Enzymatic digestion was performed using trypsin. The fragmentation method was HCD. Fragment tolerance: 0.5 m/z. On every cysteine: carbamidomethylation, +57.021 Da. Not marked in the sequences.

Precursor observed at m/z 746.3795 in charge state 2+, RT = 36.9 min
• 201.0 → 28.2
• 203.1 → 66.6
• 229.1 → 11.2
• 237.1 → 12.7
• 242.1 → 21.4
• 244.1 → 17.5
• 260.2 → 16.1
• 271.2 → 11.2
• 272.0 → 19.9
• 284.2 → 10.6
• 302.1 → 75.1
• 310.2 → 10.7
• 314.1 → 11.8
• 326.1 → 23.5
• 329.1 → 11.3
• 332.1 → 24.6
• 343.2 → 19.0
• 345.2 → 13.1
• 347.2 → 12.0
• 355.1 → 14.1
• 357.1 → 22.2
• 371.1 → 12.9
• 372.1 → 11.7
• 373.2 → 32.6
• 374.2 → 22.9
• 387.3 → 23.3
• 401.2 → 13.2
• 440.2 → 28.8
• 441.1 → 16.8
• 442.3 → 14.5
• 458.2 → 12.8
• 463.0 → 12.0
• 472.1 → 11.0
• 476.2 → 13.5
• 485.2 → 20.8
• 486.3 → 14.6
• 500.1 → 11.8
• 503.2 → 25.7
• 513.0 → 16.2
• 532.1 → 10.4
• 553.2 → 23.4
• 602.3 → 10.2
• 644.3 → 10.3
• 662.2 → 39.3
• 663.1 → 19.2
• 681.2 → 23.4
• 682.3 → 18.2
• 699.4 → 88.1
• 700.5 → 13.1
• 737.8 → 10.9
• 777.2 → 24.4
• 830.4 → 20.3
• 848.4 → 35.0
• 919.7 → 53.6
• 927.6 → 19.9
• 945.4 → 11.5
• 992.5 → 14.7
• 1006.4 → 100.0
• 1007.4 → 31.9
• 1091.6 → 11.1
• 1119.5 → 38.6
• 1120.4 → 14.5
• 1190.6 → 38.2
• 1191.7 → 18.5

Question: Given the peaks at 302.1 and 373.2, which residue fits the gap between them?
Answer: Measured gap 71.1 versus residue mass 71.0: a match to alanine (A).

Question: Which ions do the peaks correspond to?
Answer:
mz,ion
347.2,y3
476.2,y4
662.2,y6
777.2,y7
848.4,y8
919.7,y9
1006.4,y10
1119.5,y11
1190.6,y12
203.1,b2
302.1,b3
373.2,b4
644.3,b7
830.4,b9
229.1,y2-NH3
329.1,y3-H2O
284.2,b3-H2O
355.1,b4-H2O
345.2,a4
458.2,a5 or y4-H2O
663.1,y6 13C
1007.4,y10 13C
1120.4,y11 13C
1191.7,y12 13C

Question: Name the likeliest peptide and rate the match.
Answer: MAVALSAADSVETAR
Est. probability: 0.99

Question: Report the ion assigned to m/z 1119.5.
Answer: The identity of the m/z 1119.5 peak is y11: the last 11 residues (LSAADSVETAR), charge 1+.

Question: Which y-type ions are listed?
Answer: y3, y4, y6, y7, y8, y9, y10, y11 and y12.